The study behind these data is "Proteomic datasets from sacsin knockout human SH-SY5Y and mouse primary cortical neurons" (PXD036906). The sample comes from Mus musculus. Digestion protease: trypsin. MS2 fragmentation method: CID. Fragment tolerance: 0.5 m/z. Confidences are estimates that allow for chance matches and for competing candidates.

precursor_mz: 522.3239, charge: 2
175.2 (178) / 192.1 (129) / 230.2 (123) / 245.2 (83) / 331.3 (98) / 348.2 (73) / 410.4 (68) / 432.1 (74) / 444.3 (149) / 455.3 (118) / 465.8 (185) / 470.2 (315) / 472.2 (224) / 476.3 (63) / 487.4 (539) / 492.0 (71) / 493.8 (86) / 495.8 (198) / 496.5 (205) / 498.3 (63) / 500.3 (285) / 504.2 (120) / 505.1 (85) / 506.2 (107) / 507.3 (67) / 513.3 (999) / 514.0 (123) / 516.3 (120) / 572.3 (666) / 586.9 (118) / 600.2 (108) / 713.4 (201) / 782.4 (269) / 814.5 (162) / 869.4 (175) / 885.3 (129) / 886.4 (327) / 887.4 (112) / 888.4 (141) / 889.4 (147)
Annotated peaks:
ion	m/z
y1	175.2
y4	472.2
y5	600.2
y6	713.4
b1	331.3
b2	444.3
b3	572.3
b5	782.4
b6	869.4
y4-NH3	455.3
y6-H2O++	348.2
precursor-H2O++	513.3
Top candidate: (+229.16)-TLQPLSR
Chance of being right: 99%
Alternatives: none
Mods: a TMT 6/10/11-plex tag on the N-terminus; Calculated monoisotopic mass: 1042.6338 Da; Error: -0.5 ppm; Share of listed intensity explained: 43%; Cleavages seen: 5 of 6; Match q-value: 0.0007; Organism: Mus musculus; Residues whose order the peaks leave open: P4-L5